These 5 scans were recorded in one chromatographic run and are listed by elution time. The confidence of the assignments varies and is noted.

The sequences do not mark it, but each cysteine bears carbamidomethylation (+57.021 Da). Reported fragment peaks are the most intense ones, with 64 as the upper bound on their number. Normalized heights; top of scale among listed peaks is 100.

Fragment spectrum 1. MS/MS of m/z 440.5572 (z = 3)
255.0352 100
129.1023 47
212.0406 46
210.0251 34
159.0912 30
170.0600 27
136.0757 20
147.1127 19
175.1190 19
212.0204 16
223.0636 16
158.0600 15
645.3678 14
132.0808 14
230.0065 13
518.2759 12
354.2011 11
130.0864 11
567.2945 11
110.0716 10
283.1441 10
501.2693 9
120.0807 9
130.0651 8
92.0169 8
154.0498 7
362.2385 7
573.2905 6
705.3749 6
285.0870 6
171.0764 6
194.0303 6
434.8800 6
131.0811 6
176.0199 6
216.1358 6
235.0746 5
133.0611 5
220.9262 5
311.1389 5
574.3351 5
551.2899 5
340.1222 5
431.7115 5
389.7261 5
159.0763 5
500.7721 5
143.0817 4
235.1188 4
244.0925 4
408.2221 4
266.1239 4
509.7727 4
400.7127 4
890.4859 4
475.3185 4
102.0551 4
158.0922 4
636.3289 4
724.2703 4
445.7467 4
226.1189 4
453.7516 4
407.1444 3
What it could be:
1) WDQGKDDLSKK | almost certain, 99%
Fragment matches:
255.0352 100 "unassigned"
129.1023 47 "y1-H2O"
212.0406 46 "unassigned"
210.0251 34 "unassigned"
159.0912 30 "imm. W"
170.0600 27 "unassigned"
136.0757 20 "unassigned"
147.1127 19 "y1"
175.1190 19 "unassigned"
212.0204 16 "unassigned"
223.0636 16 "unassigned"
158.0600 15 "unassigned"
645.3678 14 "unassigned"
132.0808 14 "unassigned"
230.0065 13 "unassigned"
518.2759 12 "unassigned"
354.2011 11 "unassigned"
130.0864 11 "y1-NH3"
567.2945 11 "y10^2"
110.0716 10 "unassigned"
283.1441 10 "unassigned"
501.2693 9 "y9-NH3^2"
120.0807 9 "unassigned"
130.0651 8 "unassigned"
92.0169 8 "unassigned"
154.0498 7 "unassigned"
362.2385 7 "y3"
573.2905 6 "unassigned"
705.3749 6 "y6"
285.0870 6 "unassigned"
171.0764 6 "unassigned"
194.0303 6 "unassigned"
434.8800 6 "p-NH3^3"
131.0811 6 "unassigned"
176.0199 6 "unassigned"
216.1358 6 "unassigned"
235.0746 5 "unassigned"
133.0611 5 "unassigned"
220.9262 5 "unassigned"
311.1389 5 "unassigned"
574.3351 5 "unassigned"
551.2899 5 "unassigned"
340.1222 5 "unassigned"
431.7115 5 "unassigned"
389.7261 5 "unassigned"
159.0763 5 "unassigned"
500.7721 5 "y9-H2O^2"
143.0817 4 "unassigned"
235.1188 4 "unassigned"
244.0925 4 "unassigned"
408.2221 4 "unassigned"
266.1239 4 "unassigned"
509.7727 4 "y9^2"
400.7127 4 "unassigned"
890.4859 4 "y8"
475.3185 4 "y4"
102.0551 4 "unassigned"
158.0922 4 "unassigned"
636.3289 4 "unassigned"
724.2703 4 "unassigned"
445.7467 4 "y8^2"
226.1189 4 "unassigned"
453.7516 4 "unassigned"
407.1444 3 "unassigned"

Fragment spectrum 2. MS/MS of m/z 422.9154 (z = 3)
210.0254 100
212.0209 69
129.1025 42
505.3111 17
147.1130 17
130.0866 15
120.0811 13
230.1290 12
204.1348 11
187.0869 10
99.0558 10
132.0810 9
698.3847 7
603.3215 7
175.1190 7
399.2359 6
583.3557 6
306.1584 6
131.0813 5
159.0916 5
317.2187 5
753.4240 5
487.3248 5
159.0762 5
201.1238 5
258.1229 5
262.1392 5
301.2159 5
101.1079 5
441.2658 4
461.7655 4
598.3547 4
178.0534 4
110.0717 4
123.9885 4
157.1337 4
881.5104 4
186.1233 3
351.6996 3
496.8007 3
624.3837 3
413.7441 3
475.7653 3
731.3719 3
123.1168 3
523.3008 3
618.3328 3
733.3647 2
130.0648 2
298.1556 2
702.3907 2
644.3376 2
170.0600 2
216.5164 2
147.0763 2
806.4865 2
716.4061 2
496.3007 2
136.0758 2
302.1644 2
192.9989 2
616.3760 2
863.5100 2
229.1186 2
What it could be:
1) AWKKEHGILGK | almost certain, 99%
Fragment matches:
210.0254 100 "unassigned"
212.0209 69 "unassigned"
129.1025 42 "y1-H2O"
505.3111 17 "y9^2"
147.1130 17 "y1"
130.0866 15 "y1-NH3"
120.0811 13 "unassigned"
230.1290 12 "a2"
204.1348 11 "y2"
187.0869 10 "unassigned"
99.0558 10 "unassigned"
132.0810 9 "unassigned"
698.3847 7 "unassigned"
603.3215 7 "unassigned"
175.1190 7 "unassigned"
399.2359 6 "y10^3"
583.3557 6 "unassigned"
306.1584 6 "unassigned"
131.0813 5 "unassigned"
159.0916 5 "imm. W"
317.2187 5 "y3"
753.4240 5 "y7"
487.3248 5 "y5"
159.0762 5 "unassigned"
201.1238 5 "unassigned"
258.1229 5 "b2"
262.1392 5 "unassigned"
301.2159 5 "unassigned"
101.1079 5 "imm. K"
441.2658 4 "y8^2"
461.7655 4 "unassigned"
598.3547 4 "y10^2"
178.0534 4 "unassigned"
110.0717 4 "imm. H"
123.9885 4 "unassigned"
157.1337 4 "unassigned"
881.5104 4 "unassigned"
186.1233 3 "y2-H2O"
351.6996 3 "unassigned"
496.8007 3 "y9-NH3^2"
624.3837 3 "y6"
413.7441 3 "unassigned"
475.7653 3 "b8^2"
731.3719 3 "unassigned"
123.1168 3 "unassigned"
523.3008 3 "b9-H2O^2"
618.3328 3 "unassigned"
733.3647 2 "unassigned"
130.0648 2 "unassigned"
298.1556 2 "unassigned"
702.3907 2 "unassigned"
644.3376 2 "unassigned"
170.0600 2 "unassigned"
216.5164 2 "unassigned"
147.0763 2 "unassigned"
806.4865 2 "unassigned"
716.4061 2 "unassigned"
496.3007 2 "b4-H2O"
136.0758 2 "unassigned"
302.1644 2 "unassigned"
192.9989 2 "unassigned"
616.3760 2 "unassigned"
863.5100 2 "y8-H2O"
229.1186 2 "unassigned"

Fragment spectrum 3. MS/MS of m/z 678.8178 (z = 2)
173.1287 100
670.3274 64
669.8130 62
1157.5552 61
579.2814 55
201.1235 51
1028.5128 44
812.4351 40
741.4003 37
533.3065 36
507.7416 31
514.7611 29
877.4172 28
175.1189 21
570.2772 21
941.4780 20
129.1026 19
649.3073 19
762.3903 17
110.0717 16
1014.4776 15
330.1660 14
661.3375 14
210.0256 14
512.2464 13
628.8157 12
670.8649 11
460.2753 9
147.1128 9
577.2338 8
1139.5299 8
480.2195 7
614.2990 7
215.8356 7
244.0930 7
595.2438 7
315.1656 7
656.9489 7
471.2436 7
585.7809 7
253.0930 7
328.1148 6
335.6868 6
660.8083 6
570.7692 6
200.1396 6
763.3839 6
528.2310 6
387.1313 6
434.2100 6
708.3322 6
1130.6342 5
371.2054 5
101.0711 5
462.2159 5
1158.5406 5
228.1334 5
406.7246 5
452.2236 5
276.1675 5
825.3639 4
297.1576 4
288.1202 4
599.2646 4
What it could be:
1) EGGVHDLHSYSR | almost certain, 99%
Fragment matches:
173.1287 100 "unassigned"
670.3274 64 "unassigned"
669.8130 62 "p-H2O^2"
1157.5552 61 "unassigned"
579.2814 55 "unassigned"
201.1235 51 "unassigned"
1028.5128 44 "unassigned"
812.4351 40 "unassigned"
741.4003 37 "unassigned"
533.3065 36 "unassigned"
507.7416 31 "y8^2"
514.7611 29 "unassigned"
877.4172 28 "y7"
175.1189 21 "y1"
570.2772 21 "unassigned"
941.4780 20 "unassigned"
129.1026 19 "unassigned"
649.3073 19 "y5"
762.3903 17 "y6"
110.0717 16 "imm. H"
1014.4776 15 "y8"
330.1660 14 "unassigned"
661.3375 14 "unassigned"
210.0256 14 "unassigned"
512.2464 13 "y4"
628.8157 12 "unassigned"
670.8649 11 "unassigned"
460.2753 9 "unassigned"
147.1128 9 "unassigned"
577.2338 8 "b6-H2O"
1139.5299 8 "unassigned"
480.2195 7 "b5"
614.2990 7 "y11^2"
215.8356 7 "unassigned"
244.0930 7 "b3"
595.2438 7 "b6"
315.1656 7 "unassigned"
656.9489 7 "unassigned"
471.2436 7 "unassigned"
585.7809 7 "y10^2"
253.0930 7 "unassigned"
328.1148 6 "unassigned"
335.6868 6 "unassigned"
660.8083 6 "unassigned"
570.7692 6 "unassigned"
200.1396 6 "unassigned"
763.3839 6 "unassigned"
528.2310 6 "unassigned"
387.1313 6 "unassigned"
434.2100 6 "unassigned"
708.3322 6 "b7"
1130.6342 5 "unassigned"
371.2054 5 "unassigned"
101.0711 5 "unassigned"
462.2159 5 "unassigned"
1158.5406 5 "unassigned"
228.1334 5 "unassigned"
406.7246 5 "unassigned"
452.2236 5 "a5"
276.1675 5 "unassigned"
825.3639 4 "unassigned"
297.1576 4 "unassigned"
288.1202 4 "unassigned"
599.2646 4 "unassigned"
Probable co-eluting peptide: TVESEAAHGTVTR (2+), giving b2 (201.12) | y2 (276.17) | b3 (330.17) | y5 (533.31) | y7 (741.40) | y8 (812.44) | y9 (941.48) | y10 (1028.51) | y11 (1157.56)

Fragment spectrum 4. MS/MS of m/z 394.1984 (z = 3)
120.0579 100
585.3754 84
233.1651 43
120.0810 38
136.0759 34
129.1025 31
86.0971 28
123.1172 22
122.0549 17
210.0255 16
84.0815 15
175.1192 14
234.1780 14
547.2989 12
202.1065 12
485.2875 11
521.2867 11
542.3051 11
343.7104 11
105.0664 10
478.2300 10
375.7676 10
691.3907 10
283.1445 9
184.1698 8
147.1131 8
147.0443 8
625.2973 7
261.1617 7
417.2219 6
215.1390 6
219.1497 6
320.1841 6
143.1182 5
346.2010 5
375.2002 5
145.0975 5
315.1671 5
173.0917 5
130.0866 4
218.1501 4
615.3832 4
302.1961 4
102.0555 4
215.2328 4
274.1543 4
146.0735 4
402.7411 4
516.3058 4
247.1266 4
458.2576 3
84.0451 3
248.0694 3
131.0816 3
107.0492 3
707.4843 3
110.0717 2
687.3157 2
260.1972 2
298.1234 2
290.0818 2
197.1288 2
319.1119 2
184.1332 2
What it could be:
1) SCELGISMKR | highly likely, 90%
Fragment matches:
120.0579 100 "unassigned"
585.3754 84 "unassigned"
233.1651 43 "unassigned"
120.0810 38 "unassigned"
136.0759 34 "unassigned"
129.1025 31 "unassigned"
86.0971 28 "imm. L/I"
123.1172 22 "unassigned"
122.0549 17 "unassigned"
210.0255 16 "unassigned"
84.0815 15 "imm. K-NH3"
175.1192 14 "y1"
234.1780 14 "unassigned"
547.2989 12 "unassigned"
202.1065 12 "unassigned"
485.2875 11 "unassigned"
521.2867 11 "y4"
542.3051 11 "unassigned"
343.7104 11 "unassigned"
105.0664 10 "unassigned"
478.2300 10 "unassigned"
375.7676 10 "unassigned"
691.3907 10 "y6"
283.1445 9 "unassigned"
184.1698 8 "unassigned"
147.1131 8 "unassigned"
147.0443 8 "unassigned"
625.2973 7 "unassigned"
261.1617 7 "unassigned"
417.2219 6 "unassigned"
215.1390 6 "unassigned"
219.1497 6 "unassigned"
320.1841 6 "unassigned"
143.1182 5 "unassigned"
346.2010 5 "y6^2"
375.2002 5 "unassigned"
145.0975 5 "unassigned"
315.1671 5 "unassigned"
173.0917 5 "unassigned"
130.0866 4 "unassigned"
218.1501 4 "unassigned"
615.3832 4 "unassigned"
302.1961 4 "unassigned"
102.0555 4 "imm. E"
215.2328 4 "unassigned"
274.1543 4 "unassigned"
146.0735 4 "unassigned"
402.7411 4 "y7^2"
516.3058 4 "unassigned"
247.1266 4 "unassigned"
458.2576 3 "y8-H2O^2"
84.0451 3 "imm. E-H2O"
248.0694 3 "b2"
131.0816 3 "unassigned"
107.0492 3 "unassigned"
707.4843 3 "unassigned"
110.0717 2 "unassigned"
687.3157 2 "unassigned"
260.1972 2 "unassigned"
298.1234 2 "unassigned"
290.0818 2 "unassigned"
197.1288 2 "unassigned"
319.1119 2 "unassigned"
184.1332 2 "unassigned"

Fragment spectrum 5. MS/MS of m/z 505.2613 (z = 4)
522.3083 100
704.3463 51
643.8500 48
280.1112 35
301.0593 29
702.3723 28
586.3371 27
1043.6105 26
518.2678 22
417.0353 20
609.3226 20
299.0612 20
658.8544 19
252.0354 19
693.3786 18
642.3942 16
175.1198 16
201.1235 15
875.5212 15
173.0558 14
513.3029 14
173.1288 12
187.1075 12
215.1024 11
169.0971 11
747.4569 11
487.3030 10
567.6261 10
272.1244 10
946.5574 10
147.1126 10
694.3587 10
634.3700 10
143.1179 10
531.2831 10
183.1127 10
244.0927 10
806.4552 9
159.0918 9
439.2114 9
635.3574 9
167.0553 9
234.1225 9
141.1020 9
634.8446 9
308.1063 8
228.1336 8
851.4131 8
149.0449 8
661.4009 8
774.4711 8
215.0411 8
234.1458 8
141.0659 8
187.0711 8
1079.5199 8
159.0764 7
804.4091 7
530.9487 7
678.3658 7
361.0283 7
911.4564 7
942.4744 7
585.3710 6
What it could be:
1) ADIEGIM[+15.9949]DKDGSKGPTLVR | about even, 60%
Fragment matches:
522.3083 100 "unassigned"
704.3463 51 "unassigned"
643.8500 48 "unassigned"
280.1112 35 "unassigned"
301.0593 29 "unassigned"
702.3723 28 "unassigned"
586.3371 27 "unassigned"
1043.6105 26 "unassigned"
518.2678 22 "unassigned"
417.0353 20 "unassigned"
609.3226 20 "unassigned"
299.0612 20 "unassigned"
658.8544 19 "unassigned"
252.0354 19 "unassigned"
693.3786 18 "unassigned"
642.3942 16 "y6"
175.1198 16 "y1"
201.1235 15 "unassigned"
875.5212 15 "unassigned"
173.0558 14 "unassigned"
513.3029 14 "unassigned"
173.1288 12 "unassigned"
187.1075 12 "unassigned"
215.1024 11 "unassigned"
169.0971 11 "unassigned"
747.4569 11 "unassigned"
487.3030 10 "unassigned"
567.6261 10 "unassigned"
272.1244 10 "unassigned"
946.5574 10 "unassigned"
147.1126 10 "unassigned"
694.3587 10 "unassigned"
634.3700 10 "unassigned"
143.1179 10 "unassigned"
531.2831 10 "unassigned"
183.1127 10 "unassigned"
244.0927 10 "unassigned"
806.4552 9 "unassigned"
159.0918 9 "unassigned"
439.2114 9 "unassigned"
635.3574 9 "unassigned"
167.0553 9 "unassigned"
234.1225 9 "unassigned"
141.1020 9 "unassigned"
634.8446 9 "unassigned"
308.1063 8 "unassigned"
228.1336 8 "unassigned"
851.4131 8 "y16-NH3^2"
149.0449 8 "unassigned"
661.4009 8 "unassigned"
774.4711 8 "unassigned"
215.0411 8 "unassigned"
234.1458 8 "unassigned"
141.0659 8 "unassigned"
187.0711 8 "b2"
1079.5199 8 "unassigned"
159.0764 7 "a2"
804.4091 7 "unassigned"
530.9487 7 "unassigned"
678.3658 7 "unassigned"
361.0283 7 "unassigned"
911.4564 7 "unassigned"
942.4744 7 "unassigned"
585.3710 6 "y5"

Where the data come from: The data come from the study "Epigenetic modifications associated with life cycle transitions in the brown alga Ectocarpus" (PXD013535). The sample material stems from Ectocarpus siliculosus. Conditions of this sample: strain: Ec32; material: histones from isolated nuclei; extract: acid-extracted histones, SDS-PAGE gel band, protease digest. Digested with trypsin. These are HCD spectra acquired on Q Exactive HF-X.